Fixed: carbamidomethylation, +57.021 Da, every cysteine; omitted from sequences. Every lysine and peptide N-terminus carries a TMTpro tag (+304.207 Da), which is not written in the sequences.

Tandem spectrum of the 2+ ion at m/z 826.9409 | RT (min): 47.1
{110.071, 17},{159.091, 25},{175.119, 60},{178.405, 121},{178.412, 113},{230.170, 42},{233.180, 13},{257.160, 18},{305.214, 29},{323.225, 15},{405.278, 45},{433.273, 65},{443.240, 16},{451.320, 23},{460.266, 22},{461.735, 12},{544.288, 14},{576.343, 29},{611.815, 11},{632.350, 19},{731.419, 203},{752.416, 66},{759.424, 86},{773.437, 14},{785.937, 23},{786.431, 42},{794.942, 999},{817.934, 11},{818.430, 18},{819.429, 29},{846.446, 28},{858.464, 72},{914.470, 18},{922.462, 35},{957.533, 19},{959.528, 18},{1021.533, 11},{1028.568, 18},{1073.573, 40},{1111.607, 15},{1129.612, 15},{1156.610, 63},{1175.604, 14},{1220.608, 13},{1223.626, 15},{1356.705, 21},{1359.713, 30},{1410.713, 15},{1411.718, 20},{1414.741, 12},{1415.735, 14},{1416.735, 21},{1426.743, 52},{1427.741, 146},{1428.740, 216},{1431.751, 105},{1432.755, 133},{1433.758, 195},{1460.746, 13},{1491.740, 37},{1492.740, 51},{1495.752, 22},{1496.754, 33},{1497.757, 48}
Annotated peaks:
175.119 y1 +R
460.266 y3 +WV
632.350 y5 +AT
731.419 y6 +V
846.446 y7 +D
959.528 y8 +I
1073.573 y9 +N
1220.608 y10 +M(+15.99)
433.273 b1 +Q
922.462 b5
1021.533 b6 +V
257.160 y2-NH3
443.240 y3-NH3
544.288 y4-NH3
1156.610 y10-CH4SO
858.464 b5-CH4SO
957.533 b6-CH4SO
1028.568 b7-CH4SO
1129.612 b8-CH4SO
1175.604 b8-H2O
1460.746 b10-H2O
405.278 a1
794.942 precursor-CH4SO++
817.934 precursor-H2O++
818.430 precursor-NH3++
159.091 imm. W
305.214 intact tag
Plausible peptides:
- QM(+15.99)NIDVATWVR: 99%
Modified residues: oxidation on M2 | Formula: C66[13C]7H118N18[15N]2O21S | Calculated monoisotopic mass: 1651.8677 Da | Precursor mass error: -0.3 ppm | Share of listed intensity explained: 50% | Bond coverage: 8 of 10 | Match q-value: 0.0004 | Observed mass: 1651.867 Da | Order taken from the database: A7-T8, W9-V10

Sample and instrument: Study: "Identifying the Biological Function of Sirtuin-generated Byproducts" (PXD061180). The biological source of the sample is Homo sapiens. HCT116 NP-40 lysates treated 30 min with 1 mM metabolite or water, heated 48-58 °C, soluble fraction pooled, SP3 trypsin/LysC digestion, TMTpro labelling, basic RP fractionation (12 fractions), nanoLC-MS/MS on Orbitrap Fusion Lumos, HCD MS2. Protein cleavage by trypsin. Note that the data were acquired on Orbitrap Fusion Lumos with HCD fragmentation.